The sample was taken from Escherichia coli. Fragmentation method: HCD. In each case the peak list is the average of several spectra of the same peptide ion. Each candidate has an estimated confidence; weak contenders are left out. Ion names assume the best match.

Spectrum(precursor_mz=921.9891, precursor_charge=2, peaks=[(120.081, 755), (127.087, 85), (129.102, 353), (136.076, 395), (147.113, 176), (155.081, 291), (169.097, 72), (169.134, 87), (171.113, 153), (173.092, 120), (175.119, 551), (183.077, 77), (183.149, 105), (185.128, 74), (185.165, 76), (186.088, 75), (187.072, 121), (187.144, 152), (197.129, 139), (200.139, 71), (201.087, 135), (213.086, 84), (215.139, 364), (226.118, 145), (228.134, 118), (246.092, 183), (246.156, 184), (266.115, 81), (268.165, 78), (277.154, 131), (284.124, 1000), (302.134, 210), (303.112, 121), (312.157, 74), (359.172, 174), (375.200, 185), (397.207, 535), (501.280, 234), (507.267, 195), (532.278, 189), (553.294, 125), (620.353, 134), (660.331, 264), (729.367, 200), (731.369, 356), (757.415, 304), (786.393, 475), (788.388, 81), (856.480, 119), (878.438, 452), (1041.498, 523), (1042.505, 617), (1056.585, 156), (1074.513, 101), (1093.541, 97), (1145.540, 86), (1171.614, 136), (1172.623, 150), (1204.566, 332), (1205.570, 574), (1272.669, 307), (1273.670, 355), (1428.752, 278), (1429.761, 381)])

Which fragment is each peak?
m/z 284.124: b3-H2O
m/z 120.081: immonium F
m/z 175.119: y1
m/z 397.207: b4-H2O
m/z 1429.761: y13 isotope
m/z 1273.670: y11 isotope
m/z 1272.669: y11
m/z 757.415: y6
m/z 1428.752: y13
m/z 302.134: b3
m/z 507.267: y4
m/z 1056.585: y9
m/z 1172.623: y10 isotope
m/z 1171.614: y10
m/z 201.087: b2
m/z 620.353: y5
m/z 553.294: b6-H2O
m/z 173.092: a2
m/z 856.480: y7
m/z 183.077: b2-H2O

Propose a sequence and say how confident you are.
EATIGVTDSLVHLFANR (confidence 99%)

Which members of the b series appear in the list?
b2 and b3.

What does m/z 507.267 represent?
m/z: 507.267 | Ion: y4 | Description: the last 4 residues (FANR), charge 1+